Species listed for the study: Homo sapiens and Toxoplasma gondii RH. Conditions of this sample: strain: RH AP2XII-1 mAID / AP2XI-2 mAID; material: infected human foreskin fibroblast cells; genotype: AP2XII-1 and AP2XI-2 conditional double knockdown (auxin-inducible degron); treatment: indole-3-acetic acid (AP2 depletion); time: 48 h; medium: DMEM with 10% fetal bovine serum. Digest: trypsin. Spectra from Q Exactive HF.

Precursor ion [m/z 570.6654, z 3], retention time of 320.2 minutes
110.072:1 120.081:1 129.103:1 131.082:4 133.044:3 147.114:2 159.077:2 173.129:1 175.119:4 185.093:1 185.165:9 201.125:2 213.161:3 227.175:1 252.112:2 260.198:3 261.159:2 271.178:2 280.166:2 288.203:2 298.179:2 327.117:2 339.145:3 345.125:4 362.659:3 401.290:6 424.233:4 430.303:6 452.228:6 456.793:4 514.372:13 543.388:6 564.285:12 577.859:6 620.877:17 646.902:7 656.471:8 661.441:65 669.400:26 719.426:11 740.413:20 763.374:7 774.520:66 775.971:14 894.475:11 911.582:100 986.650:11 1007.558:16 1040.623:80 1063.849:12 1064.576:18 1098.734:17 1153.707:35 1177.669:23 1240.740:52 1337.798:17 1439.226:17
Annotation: 110.07: imm(H) | 120.08: imm(F) | 133.04: imm(C(cam)) | 173.13: SL-CO internal | 175.12: y1 | 185.09: PS internal | 185.17: a2 | 201.13: SL internal | 213.16: b2 | 227.18: IL internal | 261.16: LF internal | 271.18: y2-NH3 | 280.17: PSL-H2O internal | 288.20: y2 | 298.18: PSL internal | 345.13: C(+57.02)PS internal | 401.29: y3 | 452.23: b4-H2O | 514.37: y4 | 620.88: y10++ | 661.44: y5 | 669.40: y11++ | 740.41: y12-H2O++ | 774.52: y6 | 911.58: y7 | 1040.62: y8 | 1153.71: y9 | 1240.74: y10 | 1337.80: y11
Peptide matches:
1. LVC(+57.02)PSLEHLFILLR (very strong)
Modifications: carbamidomethylation on C3 | Elemental formula: C80H132N20O19S | Monoisotopic mass: 1708.9698 Da | Share of listed intensity explained: 70% | Bonds covered: 12 of 13 | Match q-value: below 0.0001 | From protein: Putative transmembrane protein (BN1205_044900, B9PU35) | Observed mass: 1708.974 Da